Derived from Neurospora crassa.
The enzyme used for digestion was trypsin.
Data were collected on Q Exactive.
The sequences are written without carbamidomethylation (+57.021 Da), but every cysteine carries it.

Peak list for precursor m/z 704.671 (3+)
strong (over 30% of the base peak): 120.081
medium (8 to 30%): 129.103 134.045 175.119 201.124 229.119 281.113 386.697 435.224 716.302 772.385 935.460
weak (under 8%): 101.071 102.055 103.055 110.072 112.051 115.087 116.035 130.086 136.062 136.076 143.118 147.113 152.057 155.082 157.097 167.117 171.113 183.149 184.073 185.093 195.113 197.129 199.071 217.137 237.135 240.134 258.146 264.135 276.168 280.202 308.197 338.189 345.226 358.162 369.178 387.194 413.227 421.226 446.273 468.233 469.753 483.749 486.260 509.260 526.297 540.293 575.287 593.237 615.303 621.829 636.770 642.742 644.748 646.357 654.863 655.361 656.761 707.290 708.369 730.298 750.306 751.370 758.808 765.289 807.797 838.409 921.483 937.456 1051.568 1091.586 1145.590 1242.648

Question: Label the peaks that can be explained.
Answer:
101.071,a2
110.072,Imm-H
136.076,Imm-Y
175.119,y1
308.197,PPI internal
345.226,y3
386.697,b8-H3PO4++
435.224,b9-H3PO4++
468.233,y8++
483.749,b10-H3PO4++
509.260,b5
540.293,b11-H3PO4++
621.829,y11++
751.370,y6
772.385,b8-H3PO4
838.409,y7
935.460,y8
1145.590,y10
1242.648,y11

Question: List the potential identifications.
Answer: AGSHRPPS[Phospho]PPIPSYQDAVR, probability 0.98

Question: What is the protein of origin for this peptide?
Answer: Protein ssh4 (ssh4, Q96UB6), residues 467 to 485.

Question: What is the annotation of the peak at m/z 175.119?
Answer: The peak at m/z 175.119 belongs to y1, i.e. the last residue (R), charge 1+.

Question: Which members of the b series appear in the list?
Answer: b5.